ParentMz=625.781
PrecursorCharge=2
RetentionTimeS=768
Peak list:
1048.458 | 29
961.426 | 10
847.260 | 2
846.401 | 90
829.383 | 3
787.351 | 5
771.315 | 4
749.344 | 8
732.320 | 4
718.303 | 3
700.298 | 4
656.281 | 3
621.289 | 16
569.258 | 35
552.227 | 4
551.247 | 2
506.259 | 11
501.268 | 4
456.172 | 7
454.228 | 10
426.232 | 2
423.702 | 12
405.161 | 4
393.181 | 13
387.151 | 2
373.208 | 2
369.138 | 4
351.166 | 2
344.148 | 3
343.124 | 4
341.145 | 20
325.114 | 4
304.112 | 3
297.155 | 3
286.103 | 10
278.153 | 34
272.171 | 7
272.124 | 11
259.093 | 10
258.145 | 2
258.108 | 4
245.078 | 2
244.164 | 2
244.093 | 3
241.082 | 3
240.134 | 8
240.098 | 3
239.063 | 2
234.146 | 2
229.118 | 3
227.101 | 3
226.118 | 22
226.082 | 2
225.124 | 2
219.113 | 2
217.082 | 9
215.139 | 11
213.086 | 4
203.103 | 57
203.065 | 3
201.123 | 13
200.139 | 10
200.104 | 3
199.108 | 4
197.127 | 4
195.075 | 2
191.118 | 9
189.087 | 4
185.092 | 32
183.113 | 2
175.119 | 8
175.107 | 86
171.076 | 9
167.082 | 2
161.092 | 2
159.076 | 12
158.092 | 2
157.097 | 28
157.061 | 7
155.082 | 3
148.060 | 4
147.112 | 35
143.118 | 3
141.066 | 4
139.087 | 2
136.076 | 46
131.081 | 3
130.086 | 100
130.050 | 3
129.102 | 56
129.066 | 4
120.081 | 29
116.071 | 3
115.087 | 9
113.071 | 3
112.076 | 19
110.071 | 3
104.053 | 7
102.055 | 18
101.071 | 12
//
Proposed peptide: TTSDPQDLDMK
Probability: 99%
Formula: C50H83N13O22S
Theoretical neutral mass: 1249.5496 Da
Intensity explained: 67%
Bond coverage: 9 of 10
Order not shown by the fragments: none
Fragment ions: 147.112 is y_1, 278.153 is y_2, 393.181 is y_3, 506.259 is y_4, 621.289 is y_5, 749.344 is y_6, 846.401 is y_7, 423.702 is y_7^2, 961.426 is y_8, 1048.458 is y_9, 203.103 is b_2, 405.161 is b_4, 129.102 is y_1-H2O, 130.086 is y_1-NH3, 732.320 is y_6-NH3, 829.383 is y_7-NH3, 185.092 is b_2-H2O, 272.124 is b_3-H2O, 387.151 is b_4-H2O, 175.107 is a_2, 161.092 is TS-CO internal, 171.076 is TS-H2O internal, 189.087 is TS internal, 201.123 is DL-CO internal, 203.065 is SD internal, 213.086 is DP internal, 226.118 is PQ internal, 229.118 is DL internal, 244.093 is QD internal, 286.103 is TSD-H2O internal, 304.112 is TSD internal, 341.145 is DPQ internal, 454.228 is PQDL internal, 456.172 is DPQD internal, 569.258 is PQDLD internal, 700.298 is PQDLDM internal, 101.071 is Q immonium, 104.053 is M immonium

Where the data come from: This sample is of Homo sapiens origin. Recorded for this sample: run type: fraction series; material: post-mortem brain tissue; clinical group: dementia; fraction: ERLIC fraction 14. Fragmentation = HCD.